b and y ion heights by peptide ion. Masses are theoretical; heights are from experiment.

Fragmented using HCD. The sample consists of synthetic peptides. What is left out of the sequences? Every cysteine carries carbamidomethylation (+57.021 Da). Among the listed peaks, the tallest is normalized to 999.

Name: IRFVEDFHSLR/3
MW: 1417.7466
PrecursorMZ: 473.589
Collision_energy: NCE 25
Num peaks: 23
175.119 72 y1
256.651 361 y4++
270.192 21 b2
288.203 49 y2
330.185 999 y5++
375.235 803 y3
380.703 38 b6++
387.698 88 y6++
417.261 7 b3
452.220 16 y7++
454.237 10 b7++
512.294 203 y4
516.329 29 b4
522.767 112 b8++
566.283 40 b9++
575.288 32 y9++
622.825 10 b10++
645.372 55 b5
659.362 20 y5
760.399 731 b6
774.389 19 y6
903.432 17 y7
907.467 152 b7

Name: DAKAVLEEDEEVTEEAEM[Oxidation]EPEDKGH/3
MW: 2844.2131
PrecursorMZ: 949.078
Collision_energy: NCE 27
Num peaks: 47
156.077 457 y1
187.071 51 b2
213.098 236 y2
315.166 191 b3
341.193 327 y3
341.661 88 y6++
386.203 836 b4
456.220 103 y4
479.700 98 y8++
485.272 858 b5
544.222 127 y9++
550.759 60 b10++
579.740 208 y10++
585.263 42 y5
598.356 436 b6
615.280 94 b11++
644.262 93 y11++
664.814 120 b12++
682.315 999 y6
708.783 79 y12++
715.338 116 b13++
727.398 212 b7
759.307 209 y13++
808.841 85 y14++
811.358 214 y7
844.381 150 b15++
856.441 102 b8
873.362 92 y15++
879.899 68 b16++
937.883 112 y16++
958.393 306 y8
971.468 69 b9
995.397 120 y17++
1059.918 241 y18++
1087.436 180 y9
1100.511 98 b10
1124.440 542 y19++
1158.473 202 y10
1180.982 875 y20++
1229.553 219 b11
1230.516 575 y21++
1266.034 340 y22++
1287.516 134 y11
1328.622 169 b12
1345.579 67 b24++
1416.558 55 y12
1517.606 41 y13

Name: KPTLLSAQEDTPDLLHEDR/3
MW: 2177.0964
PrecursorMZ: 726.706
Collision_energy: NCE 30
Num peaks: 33
175.119 242 y1
226.155 180 b2
278.627 196 y4++
290.146 157 y2
335.169 42 y5++
391.711 128 y6++
419.188 182 y3
440.287 100 b4
449.225 29 y7++
484.774 29 b9++
497.751 665 y8++
542.288 38 b10++
548.275 268 y9++
553.371 167 b5
556.247 540 y4
592.812 103 b11++
640.403 160 b6
669.331 315 y5
711.440 183 b7
769.858 43 y13++
782.416 330 y6
813.374 101 y14++
839.499 173 b8
869.916 47 y15++
897.442 255 y7
976.982 33 y17++
994.495 999 y8
1025.508 122 y18++
1083.568 222 b10
1095.543 160 y9
1184.616 187 b11
1210.570 181 y10
1339.612 79 y11

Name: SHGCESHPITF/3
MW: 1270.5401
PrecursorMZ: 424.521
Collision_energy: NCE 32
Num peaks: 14
166.086 999 y1
225.098 771 b2
267.134 102 y2
282.120 85 b3
286.100 10 b5++
398.146 590 b7++
442.150 70 b4
446.672 138 b8++
503.214 146 b9++
553.738 19 b10++
571.193 296 b5
658.225 196 b6
795.284 449 b7
892.337 14 b8

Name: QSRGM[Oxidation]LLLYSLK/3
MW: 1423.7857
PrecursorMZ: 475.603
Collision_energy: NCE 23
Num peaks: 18
147.113 180 y1
260.197 28 y2
288.632 99 b5++
312.192 93 y5++
345.174 108 b6++
347.229 50 y3
368.734 40 y6++
401.716 172 b7++
458.258 39 b8++
510.292 451 y4
576.256 47 b5
605.355 29 y10++
623.376 999 y5
648.871 177 y11++
689.340 146 b6
736.460 227 y6
802.424 78 b7
849.544 31 y7

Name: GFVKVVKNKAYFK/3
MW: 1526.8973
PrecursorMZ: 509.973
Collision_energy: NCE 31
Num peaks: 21
147.113 999 y1
205.097 381 b2
294.181 153 y2
304.166 100 b3
385.713 179 y6++
432.261 70 b4
436.771 78 b8++
449.761 90 y7++
457.245 128 y3
499.295 159 y8++
528.282 268 y4
531.329 192 b5
548.829 372 y9++
612.877 713 y10++
617.869 56 b11++
630.397 148 b6
656.377 164 y5
662.411 854 y11++
691.403 179 b12++
770.420 191 y6
898.515 88 y7

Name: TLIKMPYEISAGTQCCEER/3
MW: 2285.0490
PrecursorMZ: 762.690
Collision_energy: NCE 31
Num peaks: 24
175.119 523 y1
215.139 629 b2
304.162 201 y2
328.223 109 b3
433.204 154 y3
441.166 55 y6++
456.318 64 b4
488.762 182 b8++
491.689 83 y7++
587.359 247 b5
588.820 64 b10++
593.235 323 y4
684.411 81 b6
753.265 591 y5
847.475 155 b7
881.324 384 y6
976.517 638 b8
982.372 230 y7
1036.466 60 y17++
1039.393 999 y8
1089.601 136 b9
1110.430 308 y9
1197.462 563 y10
1310.546 76 y11

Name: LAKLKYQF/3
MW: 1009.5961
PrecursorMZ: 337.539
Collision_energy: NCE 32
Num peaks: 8
166.086 999 y1
185.128 139 b2
294.145 68 y2
313.223 295 b3
426.307 224 b4
457.208 46 y3
585.303 97 y4
698.387 122 y5